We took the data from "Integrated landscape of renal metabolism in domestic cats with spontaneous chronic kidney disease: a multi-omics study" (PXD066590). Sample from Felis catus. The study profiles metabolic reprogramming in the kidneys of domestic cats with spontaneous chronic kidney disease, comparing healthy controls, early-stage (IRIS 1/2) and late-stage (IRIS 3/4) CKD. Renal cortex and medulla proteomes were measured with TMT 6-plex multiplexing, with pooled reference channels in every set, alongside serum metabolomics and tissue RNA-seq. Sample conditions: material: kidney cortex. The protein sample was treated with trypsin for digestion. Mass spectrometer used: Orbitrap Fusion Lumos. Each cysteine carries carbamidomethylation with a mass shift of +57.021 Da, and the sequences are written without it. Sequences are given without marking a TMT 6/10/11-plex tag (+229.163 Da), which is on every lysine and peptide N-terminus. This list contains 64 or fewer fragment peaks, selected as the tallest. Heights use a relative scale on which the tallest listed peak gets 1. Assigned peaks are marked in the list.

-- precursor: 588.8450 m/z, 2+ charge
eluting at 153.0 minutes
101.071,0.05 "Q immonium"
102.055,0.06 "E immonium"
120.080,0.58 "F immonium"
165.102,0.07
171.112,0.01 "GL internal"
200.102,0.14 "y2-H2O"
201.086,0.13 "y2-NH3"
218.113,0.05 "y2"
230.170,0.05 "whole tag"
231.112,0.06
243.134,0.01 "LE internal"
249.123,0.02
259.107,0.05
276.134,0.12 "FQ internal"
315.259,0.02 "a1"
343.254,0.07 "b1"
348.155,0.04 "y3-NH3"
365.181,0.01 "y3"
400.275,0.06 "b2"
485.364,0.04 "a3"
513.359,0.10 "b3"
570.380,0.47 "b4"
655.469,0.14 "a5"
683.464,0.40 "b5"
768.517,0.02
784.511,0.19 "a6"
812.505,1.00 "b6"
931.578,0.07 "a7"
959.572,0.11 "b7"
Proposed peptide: LGLGLEFQA [0.99]
Calculated mass: 1175.6753 Da; Share of listed intensity explained: 95%; Bond coverage: 7 of 8; From protein: Non-selective voltage-gated ion channel VDAC1 (VDAC2, A0ABI8A0Q6); Species: Felis catus; Measured neutral mass: 1175.675 Da; Order not fixed by the main ion series: Q8-A9